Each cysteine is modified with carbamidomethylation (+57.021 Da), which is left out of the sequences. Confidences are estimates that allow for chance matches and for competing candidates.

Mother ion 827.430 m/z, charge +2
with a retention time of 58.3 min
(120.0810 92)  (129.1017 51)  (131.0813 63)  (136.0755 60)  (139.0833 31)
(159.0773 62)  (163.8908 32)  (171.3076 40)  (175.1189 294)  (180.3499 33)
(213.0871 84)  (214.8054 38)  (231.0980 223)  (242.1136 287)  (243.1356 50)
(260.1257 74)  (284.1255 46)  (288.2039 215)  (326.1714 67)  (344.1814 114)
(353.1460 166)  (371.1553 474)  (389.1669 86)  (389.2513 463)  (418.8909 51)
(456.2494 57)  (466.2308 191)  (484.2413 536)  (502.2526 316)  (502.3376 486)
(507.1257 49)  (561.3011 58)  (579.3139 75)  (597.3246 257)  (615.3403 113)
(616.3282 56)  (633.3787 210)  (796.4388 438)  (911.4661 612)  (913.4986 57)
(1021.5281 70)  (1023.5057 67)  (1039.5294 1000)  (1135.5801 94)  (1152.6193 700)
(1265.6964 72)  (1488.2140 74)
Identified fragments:
m/z 131.0813: a2
m/z 136.0755: imm Y
m/z 159.0773: b2
m/z 175.1189: y1
m/z 213.0871: int(TE-H2O)
m/z 231.0980: int(TE)
m/z 242.1136: b3-H2O
m/z 243.1356: int(EL)
m/z 260.1257: b3
m/z 288.2039: y2
m/z 326.1714: int(TEL-H2O)
m/z 344.1814: int(TEL)
m/z 371.1553: b4-H2O
m/z 389.1669: b4
m/z 389.2513: y3
m/z 484.2413: b5-H2O
m/z 502.2526: b5
m/z 502.3376: y4
m/z 597.3246: b6-H2O
m/z 615.3403: b6
m/z 633.3787: y5
m/z 796.4388: y6
m/z 911.4661: y7
m/z 1021.5281: y8-H2O
m/z 1039.5294: y8
m/z 1135.5801: y9-NH3
m/z 1152.6193: y9
m/z 1265.6964: y10
Rank 1: SATELLQDYMLTLR (very strong, 99%)
Modifications: none
Chemical formula: C72H120N18O24S
Theoretical neutral mass: 1652.8444 Da
Explained intensity: 86%
Measured neutral mass: 1652.845 Da

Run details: Sample species: Homo sapiens. Precursor fragmentation: HCD.